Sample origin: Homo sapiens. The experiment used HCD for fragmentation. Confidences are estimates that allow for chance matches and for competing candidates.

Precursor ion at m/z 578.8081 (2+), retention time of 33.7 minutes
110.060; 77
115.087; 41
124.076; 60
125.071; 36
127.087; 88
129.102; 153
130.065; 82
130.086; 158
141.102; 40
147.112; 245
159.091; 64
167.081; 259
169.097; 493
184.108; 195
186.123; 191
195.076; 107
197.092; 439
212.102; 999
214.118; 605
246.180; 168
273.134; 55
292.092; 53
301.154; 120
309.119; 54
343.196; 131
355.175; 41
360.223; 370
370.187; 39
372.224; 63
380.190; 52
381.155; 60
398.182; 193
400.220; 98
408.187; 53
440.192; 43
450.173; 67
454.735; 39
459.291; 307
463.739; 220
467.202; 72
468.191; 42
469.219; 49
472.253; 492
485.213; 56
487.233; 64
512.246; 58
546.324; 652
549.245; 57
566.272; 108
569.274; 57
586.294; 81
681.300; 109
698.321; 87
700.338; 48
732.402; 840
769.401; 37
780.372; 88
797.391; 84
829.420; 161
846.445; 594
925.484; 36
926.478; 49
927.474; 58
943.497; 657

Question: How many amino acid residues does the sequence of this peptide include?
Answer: A total of 10 residues.

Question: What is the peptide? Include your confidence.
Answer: VNPNWSVNVK 99%

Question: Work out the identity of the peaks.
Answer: y1-18 (129.102); y1-17 (130.086); y1 (147.112); imm(W) (159.091); int NP-28 (184.108); a2 (186.123); b2-17 (197.092); int NP (212.102); b2 (214.118); y2 (246.180); y3-17 (343.196); y3 (360.223); int PNW (398.182); int SVNV (400.220); b4-17 (408.187); y4 (459.291); y8-17^2+ (463.739); y8^2+ (472.253); int PNWS (485.213); y5 (546.324); b6-17 (681.300); b6 (698.321); y6 (732.402); a7 (769.401); b7-17 (780.372); b7 (797.391); y7-17 (829.420); y7 (846.445); y8-18 (925.484); y8-17 (926.478); y8-17 isotope (927.474); y8 (943.497)

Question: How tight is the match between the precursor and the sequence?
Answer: Theory gives m/z 578.8091; the error is then -1.7 ppm.